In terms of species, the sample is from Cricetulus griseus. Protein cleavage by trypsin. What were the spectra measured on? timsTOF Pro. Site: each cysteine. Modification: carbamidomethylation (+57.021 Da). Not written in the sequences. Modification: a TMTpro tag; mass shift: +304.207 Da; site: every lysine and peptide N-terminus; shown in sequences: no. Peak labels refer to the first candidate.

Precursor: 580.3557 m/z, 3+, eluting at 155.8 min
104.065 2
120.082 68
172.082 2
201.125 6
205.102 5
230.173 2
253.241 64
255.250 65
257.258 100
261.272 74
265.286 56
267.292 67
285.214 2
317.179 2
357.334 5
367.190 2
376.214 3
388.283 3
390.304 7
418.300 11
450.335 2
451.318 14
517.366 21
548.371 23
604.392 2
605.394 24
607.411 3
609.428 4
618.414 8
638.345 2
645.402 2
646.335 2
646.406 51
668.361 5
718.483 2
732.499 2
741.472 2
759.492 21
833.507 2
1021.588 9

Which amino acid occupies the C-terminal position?
The residue is lysine (K).

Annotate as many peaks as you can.
451.318 is y1, 548.371 is y2, 605.394 is y3, 718.483 is y4, 833.507 is y5, 418.300 is b1, 517.366 is b2, 646.406 is b3, 759.492 is b4, 1021.588 is b6, 741.472 is b4-18, 390.304 is a1, 618.414 is a3, 120.082 is imm F

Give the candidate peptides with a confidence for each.
IVEIFDIGPK
P(correct): 0.99

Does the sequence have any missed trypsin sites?
No.

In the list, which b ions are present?
b1, b2, b3, b4 and b6.

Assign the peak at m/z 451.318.
Assignment for m/z 451.318: y1, i.e. the last residue (K), charge 1+.